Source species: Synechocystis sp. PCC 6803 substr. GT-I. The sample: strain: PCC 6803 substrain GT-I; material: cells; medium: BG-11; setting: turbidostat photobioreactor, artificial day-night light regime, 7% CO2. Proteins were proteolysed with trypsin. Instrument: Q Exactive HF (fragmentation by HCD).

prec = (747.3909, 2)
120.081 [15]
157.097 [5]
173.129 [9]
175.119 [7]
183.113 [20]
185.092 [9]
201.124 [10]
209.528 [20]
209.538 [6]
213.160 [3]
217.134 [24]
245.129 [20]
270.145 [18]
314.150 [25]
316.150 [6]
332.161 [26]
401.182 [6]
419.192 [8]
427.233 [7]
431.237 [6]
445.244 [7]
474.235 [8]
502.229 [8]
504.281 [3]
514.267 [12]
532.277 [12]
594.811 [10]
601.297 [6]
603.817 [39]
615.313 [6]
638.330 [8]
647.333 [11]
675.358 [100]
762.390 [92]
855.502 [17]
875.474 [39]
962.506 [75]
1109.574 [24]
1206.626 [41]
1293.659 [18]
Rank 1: VTSPFSLSPFGQAR
Probability correct: 99%
Molecular formula: C68H104N18O20 | Calculated mass: 1492.7674 Da | Explained intensity: 89% | From protein: Probable phosphoketolase (slr0453, P74690) | Order not shown by the fragments: V1-T2, P9-F10, G11-A13
Annotation:
mz,ion
120.081,immonium F
157.097,int(SP-CO)
173.129,a2
175.119,y1
183.113,b2-H2O
185.092,int(SP)
201.124,b2
217.134,int(PF-CO)
245.129,int(PF)
270.145,b3-H2O
314.150,int(SPF-H2O)
332.161,int(SPF)
419.192,int(SPFS)
431.237,y4
445.244,int(PFSL)
504.281,a5
514.267,b5-H2O
532.277,b5
594.811,y11-H2O^2
601.297,b6-H2O
603.817,y11^2
638.330,y12-H2O^2
647.333,y12^2
675.358,y6
762.390,y7
875.474,y8
962.506,y9
1109.574,y10
1206.626,y11
1293.659,y12